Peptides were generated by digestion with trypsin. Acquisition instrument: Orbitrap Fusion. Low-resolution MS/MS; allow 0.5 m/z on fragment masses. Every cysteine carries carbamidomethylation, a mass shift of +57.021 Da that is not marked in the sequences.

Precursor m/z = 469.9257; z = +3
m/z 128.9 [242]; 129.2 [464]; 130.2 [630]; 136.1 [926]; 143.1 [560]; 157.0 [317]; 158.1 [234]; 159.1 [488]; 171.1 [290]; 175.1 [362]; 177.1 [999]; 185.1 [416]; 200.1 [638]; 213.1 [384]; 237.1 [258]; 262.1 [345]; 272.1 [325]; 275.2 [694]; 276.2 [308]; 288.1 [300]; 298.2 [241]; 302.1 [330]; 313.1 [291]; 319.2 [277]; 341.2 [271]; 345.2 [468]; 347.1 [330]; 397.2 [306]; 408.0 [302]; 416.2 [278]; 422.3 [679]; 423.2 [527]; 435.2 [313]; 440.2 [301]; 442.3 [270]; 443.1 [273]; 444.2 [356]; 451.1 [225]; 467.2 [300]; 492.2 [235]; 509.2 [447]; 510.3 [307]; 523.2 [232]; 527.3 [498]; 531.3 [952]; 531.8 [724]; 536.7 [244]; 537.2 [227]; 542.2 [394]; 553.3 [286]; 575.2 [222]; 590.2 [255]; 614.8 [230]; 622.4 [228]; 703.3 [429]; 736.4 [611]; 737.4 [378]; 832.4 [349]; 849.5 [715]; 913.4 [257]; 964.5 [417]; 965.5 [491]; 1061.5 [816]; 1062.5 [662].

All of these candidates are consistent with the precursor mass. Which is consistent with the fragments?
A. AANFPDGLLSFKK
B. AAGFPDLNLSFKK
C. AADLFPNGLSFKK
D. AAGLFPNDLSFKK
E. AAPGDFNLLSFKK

B, sequence AAGFPDLNLSFKK. Matched b and y ions stand at 6 for A, 13 for B, 7 for C, 8 for D and 6 for E.

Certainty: secure, 99%
Fragment annotation:
b2 143.1
b3 200.1
y2 275.2
a4 319.2
b4 347.1
a5 or y7-H2O^2+ 416.2
y3 422.3
b5 444.2
y4-NH3 492.2
y4 509.2
y9^2+ 531.3
y5 622.4
y6 736.4
y6 M+1 737.4
y7 849.5
y8 964.5
y9 1061.5
y9 M+1 1062.5